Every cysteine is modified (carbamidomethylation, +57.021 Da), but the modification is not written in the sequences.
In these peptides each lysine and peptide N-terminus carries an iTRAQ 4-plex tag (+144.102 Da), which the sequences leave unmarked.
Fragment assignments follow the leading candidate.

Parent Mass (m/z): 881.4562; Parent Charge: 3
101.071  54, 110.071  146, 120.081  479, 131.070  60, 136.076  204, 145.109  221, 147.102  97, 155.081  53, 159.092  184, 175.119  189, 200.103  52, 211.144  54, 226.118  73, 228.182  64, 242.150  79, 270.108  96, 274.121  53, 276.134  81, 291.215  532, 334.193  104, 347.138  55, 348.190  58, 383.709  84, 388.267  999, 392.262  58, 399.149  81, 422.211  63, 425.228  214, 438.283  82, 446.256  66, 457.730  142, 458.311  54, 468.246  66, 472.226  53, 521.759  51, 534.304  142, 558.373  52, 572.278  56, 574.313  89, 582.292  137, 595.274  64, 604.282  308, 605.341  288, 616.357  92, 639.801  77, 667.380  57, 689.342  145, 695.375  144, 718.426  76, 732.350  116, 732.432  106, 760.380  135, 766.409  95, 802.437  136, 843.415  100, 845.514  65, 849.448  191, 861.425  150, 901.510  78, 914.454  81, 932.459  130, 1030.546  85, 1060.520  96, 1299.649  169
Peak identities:
| m/z | ion |
|---|---|
| 291.215 | y1 +K |
| 388.267 | y2 +P |
| 558.373 | y4 +GL |
| 732.432 | y6 +SS |
| 845.514 | y7 +I |
| 446.256 | b3 +VAM |
| 574.313 | b4 +Q |
| 689.342 | b5 +D |
| 760.380 | b6 +A |
| 861.425 | b7 +T |
| 932.459 | b8 +A |
| 1060.520 | b9 +Q |
| 843.415 | b7-H2O |
| 914.454 | b8-H2O |
| 347.138 | internal AQM[+15.9949] |
| 348.190 | internal FIS |
| 101.071 | imm Q |
| 120.081 | imm F |
| 145.109 | cleaved tag |
Peptide: VAMQDATAQM[+15.9949]AMLQFISSGLPK, 98%
PTMs: oxidation on M10
Explained intensity: 43%
Backbone bonds with an ion: 12 of 21

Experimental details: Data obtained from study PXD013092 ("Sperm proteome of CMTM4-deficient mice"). In terms of species, the sample is from Mus musculus. Enzymatic digestion was performed using trypsin. For these measurements the instrument was Q Exactive.